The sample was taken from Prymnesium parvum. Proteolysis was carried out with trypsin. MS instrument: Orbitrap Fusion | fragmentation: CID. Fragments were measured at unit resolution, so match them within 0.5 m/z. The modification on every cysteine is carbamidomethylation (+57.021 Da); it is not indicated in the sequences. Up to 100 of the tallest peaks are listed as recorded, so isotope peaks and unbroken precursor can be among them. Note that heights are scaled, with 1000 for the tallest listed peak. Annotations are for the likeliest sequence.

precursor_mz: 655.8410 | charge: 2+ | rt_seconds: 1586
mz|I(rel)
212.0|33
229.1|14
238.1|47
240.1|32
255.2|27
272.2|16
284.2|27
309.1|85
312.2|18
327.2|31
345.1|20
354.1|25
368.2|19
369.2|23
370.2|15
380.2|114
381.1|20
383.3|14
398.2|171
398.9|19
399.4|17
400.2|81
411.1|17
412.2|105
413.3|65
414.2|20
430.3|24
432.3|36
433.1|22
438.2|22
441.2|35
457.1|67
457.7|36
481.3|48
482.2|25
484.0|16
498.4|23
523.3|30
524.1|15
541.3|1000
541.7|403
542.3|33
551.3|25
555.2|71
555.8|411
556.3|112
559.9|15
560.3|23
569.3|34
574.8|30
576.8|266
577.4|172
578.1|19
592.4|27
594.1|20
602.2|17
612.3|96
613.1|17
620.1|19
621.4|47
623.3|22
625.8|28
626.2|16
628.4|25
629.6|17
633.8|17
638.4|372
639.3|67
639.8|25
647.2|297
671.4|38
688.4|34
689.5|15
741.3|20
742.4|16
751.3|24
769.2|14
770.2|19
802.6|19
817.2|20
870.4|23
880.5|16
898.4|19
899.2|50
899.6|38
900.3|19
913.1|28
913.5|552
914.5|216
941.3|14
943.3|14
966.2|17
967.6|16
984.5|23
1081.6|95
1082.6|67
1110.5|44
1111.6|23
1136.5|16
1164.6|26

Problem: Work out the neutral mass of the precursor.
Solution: 1309.667 Da; that is (m/z − 1.00728) times 2.

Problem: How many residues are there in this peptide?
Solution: It has 13 residues.

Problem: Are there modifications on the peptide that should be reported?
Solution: Modifications to report: none.

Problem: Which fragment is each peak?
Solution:
y4	432.3
y5 +Q	560.3
y6 +Q	688.4
y8 +PQ	913.5
y9 +A	984.5
y10 +P	1081.6
y10++	541.3
y11++ +A	576.8
b5	398.2
b7 +PQ	623.3
b8 +Q	751.3
y6-NH3	671.4
b3-H2O	212.0
b4-H2O	309.1
b5-H2O	380.2
b5-H2O 13C	381.1
y6 13C	689.5
y8 13C	914.5
y10 13C	1082.6

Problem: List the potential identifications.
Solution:
1. ASAPAPQQQSGLR 99%

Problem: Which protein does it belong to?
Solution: MARVEL domain-containing protein (AB1Y20_023277, A0AB34JDC9), residues 145 to 157.

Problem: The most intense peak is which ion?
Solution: That's y10++ at m/z 541.3, in other words the last 10 residues (PAPQQQSGLR), charge 2+.